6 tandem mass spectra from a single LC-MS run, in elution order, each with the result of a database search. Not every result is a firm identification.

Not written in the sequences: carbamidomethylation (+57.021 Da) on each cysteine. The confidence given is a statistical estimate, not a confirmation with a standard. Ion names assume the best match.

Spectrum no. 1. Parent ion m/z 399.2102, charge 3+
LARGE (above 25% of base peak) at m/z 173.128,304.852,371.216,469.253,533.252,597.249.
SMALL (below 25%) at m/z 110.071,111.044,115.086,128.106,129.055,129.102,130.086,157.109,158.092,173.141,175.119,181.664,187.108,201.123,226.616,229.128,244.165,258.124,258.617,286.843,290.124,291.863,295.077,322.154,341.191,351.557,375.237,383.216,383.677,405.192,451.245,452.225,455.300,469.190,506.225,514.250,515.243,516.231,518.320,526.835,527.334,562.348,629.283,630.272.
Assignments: no ion series assigned
Proposed sequence: none found

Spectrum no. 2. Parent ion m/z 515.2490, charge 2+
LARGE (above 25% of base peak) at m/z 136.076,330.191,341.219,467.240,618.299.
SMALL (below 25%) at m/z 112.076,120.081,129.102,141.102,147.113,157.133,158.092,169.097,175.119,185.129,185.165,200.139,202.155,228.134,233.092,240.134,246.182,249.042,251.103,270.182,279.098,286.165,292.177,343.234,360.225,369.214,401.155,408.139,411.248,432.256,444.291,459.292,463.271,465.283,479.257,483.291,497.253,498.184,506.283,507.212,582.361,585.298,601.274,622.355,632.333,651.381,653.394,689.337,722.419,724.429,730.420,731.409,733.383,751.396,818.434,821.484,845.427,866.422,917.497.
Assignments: no ion series assigned
Proposed sequence: unassigned

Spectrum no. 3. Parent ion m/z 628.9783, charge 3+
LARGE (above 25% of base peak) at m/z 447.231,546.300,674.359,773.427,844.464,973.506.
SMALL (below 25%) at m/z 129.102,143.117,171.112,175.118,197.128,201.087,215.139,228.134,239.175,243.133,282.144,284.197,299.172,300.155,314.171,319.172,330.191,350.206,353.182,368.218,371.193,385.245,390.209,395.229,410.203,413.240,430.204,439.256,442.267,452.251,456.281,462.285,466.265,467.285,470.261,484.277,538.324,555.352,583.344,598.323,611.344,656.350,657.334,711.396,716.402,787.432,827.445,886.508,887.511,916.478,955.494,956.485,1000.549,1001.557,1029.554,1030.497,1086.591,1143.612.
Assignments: no ion series assigned
Proposed sequence: none found
Part of the spectrum fits: LGLEAVQVGAGSR, 2+, precursor 628.85. Ions: b2 171.112, y1 175.118, b3 284.197, y3 319.172, y4 390.209, b4 413.240, y5 447.231, b5 484.277, y6 546.300, b6 583.344, y7 674.359, y8 773.427, y9 844.464, y10 973.506, y11 1086.591, y12 1143.612

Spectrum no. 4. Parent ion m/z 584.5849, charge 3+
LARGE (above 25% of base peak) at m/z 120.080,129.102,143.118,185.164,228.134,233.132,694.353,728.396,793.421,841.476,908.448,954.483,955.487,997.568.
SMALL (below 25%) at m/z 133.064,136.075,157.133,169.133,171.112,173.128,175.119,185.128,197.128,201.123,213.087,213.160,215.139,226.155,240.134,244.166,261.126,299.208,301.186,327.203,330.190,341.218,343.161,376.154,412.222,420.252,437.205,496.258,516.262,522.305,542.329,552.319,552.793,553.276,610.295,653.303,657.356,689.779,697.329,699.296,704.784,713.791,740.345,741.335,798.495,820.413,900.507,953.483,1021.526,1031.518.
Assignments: no ion series assigned
Proposed sequence: unidentified
Part of the spectrum fits: AVGVLADLQGPK, 2+, precursor 584.34. Ions: b2 171.112, b3 228.134, y2 244.166, y3 301.186, b4 327.203, y5 542.329, y6 657.356, y7 728.396, y8 841.476, y10 997.568

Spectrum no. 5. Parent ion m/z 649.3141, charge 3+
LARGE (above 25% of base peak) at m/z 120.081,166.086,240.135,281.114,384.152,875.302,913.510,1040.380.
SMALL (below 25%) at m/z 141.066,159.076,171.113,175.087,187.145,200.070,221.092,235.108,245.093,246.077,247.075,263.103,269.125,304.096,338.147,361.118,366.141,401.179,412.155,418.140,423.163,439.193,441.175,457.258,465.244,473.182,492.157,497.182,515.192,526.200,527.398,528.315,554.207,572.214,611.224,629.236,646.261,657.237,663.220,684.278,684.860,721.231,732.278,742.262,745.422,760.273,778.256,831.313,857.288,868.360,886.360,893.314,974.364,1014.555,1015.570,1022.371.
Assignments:
y8	913.510
y8^2+	457.258
y9 +T	1014.555
b3 +AEC	361.118
b6^2+ +ASR	338.147
Proposed sequence: AECASREQTQNRTAPAR, probability 30%

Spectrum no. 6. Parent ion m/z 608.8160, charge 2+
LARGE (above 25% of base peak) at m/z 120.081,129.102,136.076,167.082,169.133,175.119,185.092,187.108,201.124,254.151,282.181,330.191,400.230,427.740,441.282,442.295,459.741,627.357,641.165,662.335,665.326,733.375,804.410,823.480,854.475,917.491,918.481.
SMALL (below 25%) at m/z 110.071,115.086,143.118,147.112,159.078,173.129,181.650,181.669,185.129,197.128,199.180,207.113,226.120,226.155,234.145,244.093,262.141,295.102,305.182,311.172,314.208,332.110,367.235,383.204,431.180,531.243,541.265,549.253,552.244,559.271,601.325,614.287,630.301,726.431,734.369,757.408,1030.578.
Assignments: no ion series assigned
Proposed sequence: none found

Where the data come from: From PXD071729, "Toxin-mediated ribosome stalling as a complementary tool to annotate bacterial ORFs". The origin of the sample is Mycobacterium tuberculosis H37Rv. Protease for the digest: trypsin. For these measurements the instrument was Orbitrap Eclipse.